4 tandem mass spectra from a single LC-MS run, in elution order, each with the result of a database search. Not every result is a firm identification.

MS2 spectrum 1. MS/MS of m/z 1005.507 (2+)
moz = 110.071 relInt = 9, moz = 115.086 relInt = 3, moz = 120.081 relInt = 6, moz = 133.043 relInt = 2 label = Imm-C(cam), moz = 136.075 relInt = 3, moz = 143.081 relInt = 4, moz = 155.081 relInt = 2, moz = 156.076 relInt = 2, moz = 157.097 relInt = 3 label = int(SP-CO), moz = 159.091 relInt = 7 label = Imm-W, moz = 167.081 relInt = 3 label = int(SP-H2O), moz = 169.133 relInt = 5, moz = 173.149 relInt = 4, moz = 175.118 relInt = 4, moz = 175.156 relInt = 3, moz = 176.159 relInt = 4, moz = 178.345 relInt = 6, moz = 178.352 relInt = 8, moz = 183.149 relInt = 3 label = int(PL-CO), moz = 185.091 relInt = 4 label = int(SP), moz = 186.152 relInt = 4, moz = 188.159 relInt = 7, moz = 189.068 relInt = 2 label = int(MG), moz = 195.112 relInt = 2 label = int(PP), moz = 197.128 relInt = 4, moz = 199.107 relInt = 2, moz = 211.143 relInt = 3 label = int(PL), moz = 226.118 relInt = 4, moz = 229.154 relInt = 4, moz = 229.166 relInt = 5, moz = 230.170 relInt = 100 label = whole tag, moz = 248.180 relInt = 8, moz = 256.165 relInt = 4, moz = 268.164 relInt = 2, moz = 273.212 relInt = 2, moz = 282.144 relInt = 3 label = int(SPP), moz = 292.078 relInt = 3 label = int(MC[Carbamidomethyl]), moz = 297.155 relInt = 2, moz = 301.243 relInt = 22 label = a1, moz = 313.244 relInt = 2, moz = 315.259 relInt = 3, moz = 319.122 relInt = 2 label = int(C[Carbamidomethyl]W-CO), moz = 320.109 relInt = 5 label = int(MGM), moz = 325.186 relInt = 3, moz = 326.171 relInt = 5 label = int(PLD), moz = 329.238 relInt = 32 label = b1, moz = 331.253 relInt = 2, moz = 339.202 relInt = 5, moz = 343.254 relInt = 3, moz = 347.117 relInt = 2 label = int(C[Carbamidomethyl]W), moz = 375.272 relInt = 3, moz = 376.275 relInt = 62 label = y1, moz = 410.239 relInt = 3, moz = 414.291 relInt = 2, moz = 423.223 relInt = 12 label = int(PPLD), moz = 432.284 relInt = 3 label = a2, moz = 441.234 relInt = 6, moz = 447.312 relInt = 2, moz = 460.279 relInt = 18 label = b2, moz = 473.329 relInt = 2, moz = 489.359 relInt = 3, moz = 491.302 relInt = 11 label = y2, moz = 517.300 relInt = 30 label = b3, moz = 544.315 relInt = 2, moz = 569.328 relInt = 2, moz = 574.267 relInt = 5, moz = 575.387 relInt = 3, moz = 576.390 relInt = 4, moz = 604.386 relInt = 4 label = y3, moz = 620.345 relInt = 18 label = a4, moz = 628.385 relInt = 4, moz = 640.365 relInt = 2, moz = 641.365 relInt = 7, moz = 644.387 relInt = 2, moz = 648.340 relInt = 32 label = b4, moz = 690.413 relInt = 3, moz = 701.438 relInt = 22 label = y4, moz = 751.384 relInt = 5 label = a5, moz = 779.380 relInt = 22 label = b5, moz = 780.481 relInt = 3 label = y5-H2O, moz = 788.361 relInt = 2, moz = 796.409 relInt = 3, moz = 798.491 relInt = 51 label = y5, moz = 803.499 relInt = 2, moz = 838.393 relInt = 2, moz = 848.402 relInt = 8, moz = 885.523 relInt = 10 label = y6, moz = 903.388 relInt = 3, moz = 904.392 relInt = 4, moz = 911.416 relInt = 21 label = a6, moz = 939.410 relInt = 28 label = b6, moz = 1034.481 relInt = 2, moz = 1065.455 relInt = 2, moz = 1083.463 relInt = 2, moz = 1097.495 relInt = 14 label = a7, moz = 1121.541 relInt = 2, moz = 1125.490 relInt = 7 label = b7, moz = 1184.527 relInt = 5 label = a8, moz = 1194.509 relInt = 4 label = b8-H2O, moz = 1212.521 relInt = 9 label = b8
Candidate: [TMT6plex]-VMGMMC[Carbamidomethyl]WSPPLDK[TMT6plex], probability 99%
Intensity explained: 73% | Bonds covered: 12 of 12 | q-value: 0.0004 | Precursor neutral mass: 2008.999 Da | Specificity: one end was not made by the enzyme | Order taken from the database: none

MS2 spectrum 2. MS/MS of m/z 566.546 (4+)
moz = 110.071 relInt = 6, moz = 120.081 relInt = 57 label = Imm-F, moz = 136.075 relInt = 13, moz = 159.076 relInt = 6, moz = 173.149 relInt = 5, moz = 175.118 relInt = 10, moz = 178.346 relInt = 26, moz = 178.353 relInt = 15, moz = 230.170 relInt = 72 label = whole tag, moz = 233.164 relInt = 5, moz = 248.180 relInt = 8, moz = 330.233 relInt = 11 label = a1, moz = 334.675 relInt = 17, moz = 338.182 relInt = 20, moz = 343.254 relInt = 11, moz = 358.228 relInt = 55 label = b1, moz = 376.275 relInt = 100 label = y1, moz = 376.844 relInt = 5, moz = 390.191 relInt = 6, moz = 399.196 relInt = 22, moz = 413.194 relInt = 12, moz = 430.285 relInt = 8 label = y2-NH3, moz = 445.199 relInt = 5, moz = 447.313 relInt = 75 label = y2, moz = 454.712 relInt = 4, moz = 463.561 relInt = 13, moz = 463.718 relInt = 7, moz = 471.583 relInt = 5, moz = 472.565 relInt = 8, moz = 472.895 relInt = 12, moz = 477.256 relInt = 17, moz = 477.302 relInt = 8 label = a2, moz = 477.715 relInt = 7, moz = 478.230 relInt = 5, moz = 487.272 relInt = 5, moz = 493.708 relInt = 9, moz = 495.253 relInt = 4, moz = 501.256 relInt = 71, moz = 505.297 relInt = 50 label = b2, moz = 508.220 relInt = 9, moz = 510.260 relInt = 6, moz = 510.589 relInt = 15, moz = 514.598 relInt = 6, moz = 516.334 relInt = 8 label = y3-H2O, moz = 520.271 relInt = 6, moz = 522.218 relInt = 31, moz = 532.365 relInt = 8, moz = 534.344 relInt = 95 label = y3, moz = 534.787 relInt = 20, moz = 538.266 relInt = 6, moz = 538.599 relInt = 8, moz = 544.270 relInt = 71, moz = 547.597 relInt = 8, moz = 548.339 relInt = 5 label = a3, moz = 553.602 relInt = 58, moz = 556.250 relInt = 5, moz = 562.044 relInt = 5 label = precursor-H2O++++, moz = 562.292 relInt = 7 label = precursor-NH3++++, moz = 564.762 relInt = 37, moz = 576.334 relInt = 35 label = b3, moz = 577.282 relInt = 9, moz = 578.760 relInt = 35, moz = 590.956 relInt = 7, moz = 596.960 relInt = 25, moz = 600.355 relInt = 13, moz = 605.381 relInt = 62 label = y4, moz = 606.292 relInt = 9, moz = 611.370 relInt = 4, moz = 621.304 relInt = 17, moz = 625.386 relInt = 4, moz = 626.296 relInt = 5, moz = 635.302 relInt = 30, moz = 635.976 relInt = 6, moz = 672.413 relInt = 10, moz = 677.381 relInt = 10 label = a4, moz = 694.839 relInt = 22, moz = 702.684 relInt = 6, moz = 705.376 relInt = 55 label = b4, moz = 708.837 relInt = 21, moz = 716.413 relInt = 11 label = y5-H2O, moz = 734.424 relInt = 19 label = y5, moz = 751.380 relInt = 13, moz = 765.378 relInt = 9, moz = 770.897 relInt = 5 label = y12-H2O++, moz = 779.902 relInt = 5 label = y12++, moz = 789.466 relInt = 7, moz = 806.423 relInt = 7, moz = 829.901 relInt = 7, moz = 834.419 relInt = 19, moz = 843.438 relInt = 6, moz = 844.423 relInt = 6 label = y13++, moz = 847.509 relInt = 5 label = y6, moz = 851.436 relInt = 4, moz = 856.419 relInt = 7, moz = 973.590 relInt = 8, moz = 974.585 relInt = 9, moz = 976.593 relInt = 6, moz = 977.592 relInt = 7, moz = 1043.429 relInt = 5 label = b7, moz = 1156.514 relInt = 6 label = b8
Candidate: [TMT6plex]-QFAEENGLLFLEASAK[TMT6plex] + a calcium ion in place of two protons (+37.947 Da) (site open), probability 90%
Precursor neutral mass: 2262.155 Da

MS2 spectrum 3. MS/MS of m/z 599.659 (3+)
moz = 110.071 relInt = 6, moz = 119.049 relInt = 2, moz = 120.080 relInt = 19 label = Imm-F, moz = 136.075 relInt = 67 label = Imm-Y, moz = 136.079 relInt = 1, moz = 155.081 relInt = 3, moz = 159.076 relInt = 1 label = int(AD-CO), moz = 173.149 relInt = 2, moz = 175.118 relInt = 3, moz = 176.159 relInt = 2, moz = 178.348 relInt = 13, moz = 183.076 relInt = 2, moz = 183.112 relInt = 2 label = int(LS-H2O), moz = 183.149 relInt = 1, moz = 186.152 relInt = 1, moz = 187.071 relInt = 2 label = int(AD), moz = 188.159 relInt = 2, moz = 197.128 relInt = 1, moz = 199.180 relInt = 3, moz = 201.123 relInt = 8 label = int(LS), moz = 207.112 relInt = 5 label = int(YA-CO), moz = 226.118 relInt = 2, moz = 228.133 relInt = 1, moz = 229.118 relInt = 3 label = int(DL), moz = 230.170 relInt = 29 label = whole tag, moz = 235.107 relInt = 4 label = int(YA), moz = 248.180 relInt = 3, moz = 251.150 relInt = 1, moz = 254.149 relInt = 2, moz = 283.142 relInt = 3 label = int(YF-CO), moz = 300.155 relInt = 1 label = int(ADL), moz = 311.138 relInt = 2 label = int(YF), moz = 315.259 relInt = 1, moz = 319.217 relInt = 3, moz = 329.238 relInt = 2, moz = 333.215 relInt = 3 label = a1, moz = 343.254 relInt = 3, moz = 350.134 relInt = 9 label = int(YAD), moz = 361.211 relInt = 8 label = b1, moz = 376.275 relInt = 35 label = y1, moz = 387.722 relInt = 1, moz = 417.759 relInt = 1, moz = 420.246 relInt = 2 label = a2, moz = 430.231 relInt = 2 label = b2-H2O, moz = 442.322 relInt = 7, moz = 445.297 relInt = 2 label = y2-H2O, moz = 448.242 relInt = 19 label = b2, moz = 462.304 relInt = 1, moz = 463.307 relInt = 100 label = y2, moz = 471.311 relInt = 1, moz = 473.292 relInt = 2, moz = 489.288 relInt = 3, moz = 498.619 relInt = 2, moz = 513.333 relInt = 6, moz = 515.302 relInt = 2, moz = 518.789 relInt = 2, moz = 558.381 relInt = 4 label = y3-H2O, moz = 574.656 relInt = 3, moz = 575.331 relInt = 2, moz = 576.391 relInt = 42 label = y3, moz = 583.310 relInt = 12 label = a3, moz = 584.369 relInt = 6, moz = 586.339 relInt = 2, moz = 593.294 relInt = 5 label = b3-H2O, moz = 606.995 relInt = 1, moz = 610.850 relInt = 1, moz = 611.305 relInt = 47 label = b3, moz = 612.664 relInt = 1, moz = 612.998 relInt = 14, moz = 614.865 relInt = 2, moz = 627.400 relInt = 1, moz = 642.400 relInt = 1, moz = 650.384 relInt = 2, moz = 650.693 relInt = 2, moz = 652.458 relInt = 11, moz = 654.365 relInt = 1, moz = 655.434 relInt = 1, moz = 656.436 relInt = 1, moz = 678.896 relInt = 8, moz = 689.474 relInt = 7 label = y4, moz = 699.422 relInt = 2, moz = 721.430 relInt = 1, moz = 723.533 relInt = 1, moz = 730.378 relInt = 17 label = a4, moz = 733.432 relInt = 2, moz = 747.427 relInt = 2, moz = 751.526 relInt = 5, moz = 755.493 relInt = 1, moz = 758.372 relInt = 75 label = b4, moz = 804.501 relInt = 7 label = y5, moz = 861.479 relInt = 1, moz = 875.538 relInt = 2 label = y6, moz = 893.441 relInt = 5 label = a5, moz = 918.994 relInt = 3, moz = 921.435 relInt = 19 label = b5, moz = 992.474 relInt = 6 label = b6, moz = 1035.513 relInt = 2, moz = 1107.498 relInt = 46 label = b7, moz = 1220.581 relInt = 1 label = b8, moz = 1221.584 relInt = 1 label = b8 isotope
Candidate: [TMT6plex]-MSYFYADLLSK[TMT6plex] isolated at M+1, probability 99%
Intensity explained: 78% | Bonds covered: 10 of 10 | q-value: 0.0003 | Taxon: Homo sapiens | Precursor neutral mass: 1795.955 Da (M+1 peak) | Order taken from the database: none

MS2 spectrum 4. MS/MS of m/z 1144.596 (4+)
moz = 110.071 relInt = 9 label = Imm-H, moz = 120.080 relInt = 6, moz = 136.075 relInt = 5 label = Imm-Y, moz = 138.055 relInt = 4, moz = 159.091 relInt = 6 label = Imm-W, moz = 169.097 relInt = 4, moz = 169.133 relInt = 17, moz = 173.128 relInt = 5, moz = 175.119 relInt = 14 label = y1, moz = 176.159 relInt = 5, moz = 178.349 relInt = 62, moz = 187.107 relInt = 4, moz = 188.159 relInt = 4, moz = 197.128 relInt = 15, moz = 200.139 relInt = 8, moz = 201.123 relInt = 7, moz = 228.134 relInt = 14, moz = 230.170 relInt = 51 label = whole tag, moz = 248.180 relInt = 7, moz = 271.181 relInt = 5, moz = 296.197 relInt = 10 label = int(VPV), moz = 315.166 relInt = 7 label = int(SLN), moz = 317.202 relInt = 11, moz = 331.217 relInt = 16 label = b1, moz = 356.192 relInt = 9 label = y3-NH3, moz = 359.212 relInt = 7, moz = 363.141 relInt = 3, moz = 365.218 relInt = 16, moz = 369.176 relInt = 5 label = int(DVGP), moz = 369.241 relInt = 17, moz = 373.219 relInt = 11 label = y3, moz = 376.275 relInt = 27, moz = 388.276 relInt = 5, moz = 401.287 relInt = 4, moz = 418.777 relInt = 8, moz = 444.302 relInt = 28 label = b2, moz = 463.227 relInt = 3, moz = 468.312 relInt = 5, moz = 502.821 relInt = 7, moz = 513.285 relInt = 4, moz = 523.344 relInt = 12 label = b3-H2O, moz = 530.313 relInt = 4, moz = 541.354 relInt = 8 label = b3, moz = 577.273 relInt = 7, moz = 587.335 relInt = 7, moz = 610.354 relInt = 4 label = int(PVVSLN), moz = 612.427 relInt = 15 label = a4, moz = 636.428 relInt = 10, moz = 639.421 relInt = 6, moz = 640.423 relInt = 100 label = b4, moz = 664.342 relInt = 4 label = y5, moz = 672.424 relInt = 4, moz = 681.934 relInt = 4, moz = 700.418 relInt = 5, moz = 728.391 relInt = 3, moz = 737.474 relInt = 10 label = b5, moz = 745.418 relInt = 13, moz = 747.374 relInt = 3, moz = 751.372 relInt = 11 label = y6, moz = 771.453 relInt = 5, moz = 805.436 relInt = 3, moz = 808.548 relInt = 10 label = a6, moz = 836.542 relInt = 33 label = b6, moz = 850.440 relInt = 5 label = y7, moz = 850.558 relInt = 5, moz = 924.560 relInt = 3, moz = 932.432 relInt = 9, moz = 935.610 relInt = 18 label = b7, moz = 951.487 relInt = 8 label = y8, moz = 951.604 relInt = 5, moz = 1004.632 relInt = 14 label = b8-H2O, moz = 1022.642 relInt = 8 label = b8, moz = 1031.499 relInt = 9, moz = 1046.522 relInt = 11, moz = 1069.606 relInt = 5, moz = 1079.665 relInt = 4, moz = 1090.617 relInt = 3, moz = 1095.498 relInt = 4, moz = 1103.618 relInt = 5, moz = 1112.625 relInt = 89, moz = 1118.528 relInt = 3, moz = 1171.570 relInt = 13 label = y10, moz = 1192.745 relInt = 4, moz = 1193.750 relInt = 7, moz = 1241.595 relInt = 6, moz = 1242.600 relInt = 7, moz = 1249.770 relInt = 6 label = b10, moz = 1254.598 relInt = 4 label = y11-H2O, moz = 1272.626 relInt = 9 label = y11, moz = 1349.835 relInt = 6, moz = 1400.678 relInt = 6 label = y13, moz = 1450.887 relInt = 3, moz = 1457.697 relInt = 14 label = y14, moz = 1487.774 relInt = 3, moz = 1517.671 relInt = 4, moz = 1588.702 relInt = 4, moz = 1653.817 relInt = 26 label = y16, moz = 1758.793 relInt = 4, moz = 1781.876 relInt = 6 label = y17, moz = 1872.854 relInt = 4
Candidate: [TMT6plex]-TLPVPVVSLNIYDVGPTTM[Oxidation]HVQWQPVGGATGYTVSYQPTR isolated at M+1, probability 60% or [TMT6plex]-TLPVPVVSLNIYDVGPTTMHVQW[Oxidation]QPVGGATGYTVSYQPTR isolated at M+1, probability 15% or [TMT6plex]-TLPVPVVSLNIYDVGP[Oxidation]TTMHVQWQPVGGATGYTVSYQPTR isolated at M+1, probability 15% or [TMT6plex]-TLPVPVVSLNIYDVGPTTMH[Oxidation]VQWQPVGGATGYTVSYQPTR isolated at M+1, probability 5%
Taxon: Mus musculus | Precursor neutral mass: 4574.355 Da (M+1 peak)

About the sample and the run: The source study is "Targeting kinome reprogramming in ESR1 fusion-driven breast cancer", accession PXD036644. The study covers Homo sapiens and Mus musculus. The study profiles proteome, phosphoproteome and enriched kinome of estrogen receptor-positive breast cancer patient-derived xenograft tumors, including ESR1 fusion-driven models, to find kinase reprogramming that could be targeted. Tumors were compared in multiplexed TMT experiments with deep fractionation and by targeted kinobead assays. Recorded for this sample: material: patient-derived xenograft tumor; clinical group: ER-positive breast cancer; fraction: 04. The proteins had been digested by trypsin. Instrument: LTQ Orbitrap (fragmentation by HCD).